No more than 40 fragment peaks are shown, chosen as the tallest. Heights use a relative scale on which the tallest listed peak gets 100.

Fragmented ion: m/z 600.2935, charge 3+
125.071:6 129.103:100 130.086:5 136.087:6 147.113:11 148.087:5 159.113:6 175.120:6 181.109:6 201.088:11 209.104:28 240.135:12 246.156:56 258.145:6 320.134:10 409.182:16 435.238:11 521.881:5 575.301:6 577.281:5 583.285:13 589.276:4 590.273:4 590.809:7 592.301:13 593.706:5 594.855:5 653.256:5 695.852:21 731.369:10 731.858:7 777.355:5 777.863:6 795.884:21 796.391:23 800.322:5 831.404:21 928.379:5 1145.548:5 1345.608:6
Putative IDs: {"HAEAPAGENPPRGPGDAR": "90%"}
Bond coverage: 8 of 17
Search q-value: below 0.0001
Protein: Capping protein-inhibiting regulator of actin dynamics (CRACD, Q6ZU35)
Residues: 629-646
Taxon: Homo sapiens
Stretches of unproven order: P5-A6, E8-D16
Matched peaks: y1 175.12; a2 181.11; internal-AE 201.09; b2 209.10; internal-APA 240.14; y2 246.16; b3-H2O 320.13; b4 409.18; b6 577.28; y11++ 583.29; y14++ 695.85; y15++ 731.37; b16++ 777.36; b16++ 13C 777.86; y16++ 795.88; y16++ 13C 796.39; y17++ 831.40

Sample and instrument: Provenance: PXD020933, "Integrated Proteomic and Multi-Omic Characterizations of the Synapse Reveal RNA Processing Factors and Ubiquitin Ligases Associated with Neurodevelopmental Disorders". Species in the dataset: Homo sapiens and Mus musculus. PSD fractionation (sucrose/Triton/deoxycholate) or antibody immunoprecipitation from cortex lysate; SDS-PAGE, gel slices trypsin-digested, peptides extracted, stage-tip desalting; nanoLC (EASY-nLC1200) on Q Exactive Plus Orbitrap. Sample details: strain: hiPSC-derived induced neurons; material: induced neurons; time: 3 weeks; extract: postsynaptic density fraction. The digesting enzyme was trypsin. The spectra were recorded with HCD fragmentation.